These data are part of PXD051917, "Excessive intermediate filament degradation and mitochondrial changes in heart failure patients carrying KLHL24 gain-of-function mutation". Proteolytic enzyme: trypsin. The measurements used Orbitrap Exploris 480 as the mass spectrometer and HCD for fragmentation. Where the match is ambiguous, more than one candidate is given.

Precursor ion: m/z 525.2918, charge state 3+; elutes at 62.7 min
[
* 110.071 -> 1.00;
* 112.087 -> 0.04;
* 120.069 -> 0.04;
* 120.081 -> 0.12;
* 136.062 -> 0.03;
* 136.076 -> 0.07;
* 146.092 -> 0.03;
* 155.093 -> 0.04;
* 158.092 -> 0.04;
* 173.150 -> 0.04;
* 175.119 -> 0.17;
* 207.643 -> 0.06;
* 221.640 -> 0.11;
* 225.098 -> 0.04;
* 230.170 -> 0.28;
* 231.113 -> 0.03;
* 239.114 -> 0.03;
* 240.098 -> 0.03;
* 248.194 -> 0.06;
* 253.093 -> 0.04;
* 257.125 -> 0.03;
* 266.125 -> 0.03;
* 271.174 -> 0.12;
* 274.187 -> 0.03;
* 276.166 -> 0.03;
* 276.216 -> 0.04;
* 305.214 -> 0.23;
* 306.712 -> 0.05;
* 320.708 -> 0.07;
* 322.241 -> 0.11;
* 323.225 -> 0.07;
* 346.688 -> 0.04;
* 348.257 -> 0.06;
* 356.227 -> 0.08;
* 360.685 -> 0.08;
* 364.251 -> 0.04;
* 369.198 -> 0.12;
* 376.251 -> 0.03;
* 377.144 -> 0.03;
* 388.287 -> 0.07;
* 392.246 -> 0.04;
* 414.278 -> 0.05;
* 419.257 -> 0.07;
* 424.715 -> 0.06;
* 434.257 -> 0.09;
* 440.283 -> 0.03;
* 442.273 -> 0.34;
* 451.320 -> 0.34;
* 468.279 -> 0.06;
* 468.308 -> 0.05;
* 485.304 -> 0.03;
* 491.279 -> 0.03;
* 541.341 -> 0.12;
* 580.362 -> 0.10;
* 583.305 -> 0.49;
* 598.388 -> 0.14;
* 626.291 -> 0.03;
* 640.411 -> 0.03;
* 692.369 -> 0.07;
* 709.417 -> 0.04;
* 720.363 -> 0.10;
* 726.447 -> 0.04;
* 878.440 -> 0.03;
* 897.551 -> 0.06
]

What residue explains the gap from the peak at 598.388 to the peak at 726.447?
Taking the difference yields 128.059, in agreement with glutamine (Q), residue mass 128.059.

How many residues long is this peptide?
Its length is 7 residues.

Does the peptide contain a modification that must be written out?
Yes. Modification entry: a TMTpro tag on the N-terminus and a TMTpro tag on K7.

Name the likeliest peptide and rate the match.
[TMTpro]-YDHQQFK[TMTpro]
Est. probability: 0.99

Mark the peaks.
451.320  y1
598.388  y2
726.447  y3
468.279  b1
583.305  b2
720.363  b3
360.685  b3++
424.715  b4++
709.417  y3-NH3
440.283  a1
692.369  a3
225.098  int DH-CO
253.093  int DH
257.125  int QQ
266.125  int HQ
110.071  immonium H
120.081  immonium F
136.076  immonium Y
305.214  intact tag

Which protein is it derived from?
DNA methyltransferase 1-associated protein 1 (DMAP1, Q9NPF5), residues 178 to 184.

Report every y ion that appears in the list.
y1, y2 and y3.

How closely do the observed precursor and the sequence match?
The m/z should be 525.2921 in theory, so the error is -0.6 ppm.

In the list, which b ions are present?
b1, b2, b3 and b4.